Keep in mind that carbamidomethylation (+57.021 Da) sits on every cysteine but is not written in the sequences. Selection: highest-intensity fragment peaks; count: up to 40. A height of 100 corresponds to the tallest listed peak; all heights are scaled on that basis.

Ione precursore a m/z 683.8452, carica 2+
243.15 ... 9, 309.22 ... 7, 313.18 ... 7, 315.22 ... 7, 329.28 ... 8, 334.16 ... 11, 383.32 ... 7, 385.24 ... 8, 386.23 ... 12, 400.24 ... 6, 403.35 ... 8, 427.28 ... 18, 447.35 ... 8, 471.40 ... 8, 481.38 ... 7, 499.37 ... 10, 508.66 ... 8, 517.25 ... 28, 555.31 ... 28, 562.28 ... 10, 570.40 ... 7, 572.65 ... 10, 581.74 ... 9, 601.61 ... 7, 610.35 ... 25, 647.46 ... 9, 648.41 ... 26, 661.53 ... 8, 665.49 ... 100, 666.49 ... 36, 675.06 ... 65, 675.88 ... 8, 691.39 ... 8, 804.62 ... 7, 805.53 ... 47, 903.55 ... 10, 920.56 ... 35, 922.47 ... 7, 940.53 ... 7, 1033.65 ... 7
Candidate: FGELDNK[Label:13C(6)15N(2)]QNQR[Label:13C(6)15N(4)]
Confidence: 99%
Elemental formula: C44[13C]12H89N13[15N]6O20; Calculated monoisotopic mass: 1365.6756 Da; Precursor mass error: +0.2 ppm; Source protein: Phosphoribosylformylglycinamidine synthase subunit PurL (purL, A6QFS7); Location: 139-149; Observed mass: 1365.676 Da; Residues the ladder does not order: Q10-R11
Annotated peaks: {"y(2)": 313.18, "b(3)": 334.16, "y(6)(2+)": 403.35, "y(3)": 427.28, "b(4)": 447.35, "y(8)(2+)": 517.25, "y(4)": 555.31, "b(5)": 562.28, "y(9)(2+)": 581.74, "y(10)(2+)": 610.35, "parent-18(2+)": 675.06, "y(5)": 691.39, "y(6)": 805.53, "y(7)-17": 903.55, "y(7)": 920.56, "b(8)-18": 922.47, "b(8)": 940.53, "y(8)": 1033.65}

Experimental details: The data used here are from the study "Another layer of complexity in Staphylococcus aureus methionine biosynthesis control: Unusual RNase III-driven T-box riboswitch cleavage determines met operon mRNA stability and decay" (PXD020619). Organism of origin: Staphylococcus aureus subsp. aureus str. Newman. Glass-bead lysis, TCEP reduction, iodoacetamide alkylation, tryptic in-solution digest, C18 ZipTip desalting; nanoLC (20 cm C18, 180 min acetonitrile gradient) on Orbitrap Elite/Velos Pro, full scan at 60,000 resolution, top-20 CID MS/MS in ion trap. Conditions of this sample: strain: Newman; material: cells; medium: chemically defined medium without methionine; treatment: methionine addition after methionine deprivation; dose: 10 mM methionine. Proteins were proteolysed with trypsin. Low-resolution MS/MS; allow 0.5 m/z on fragment masses.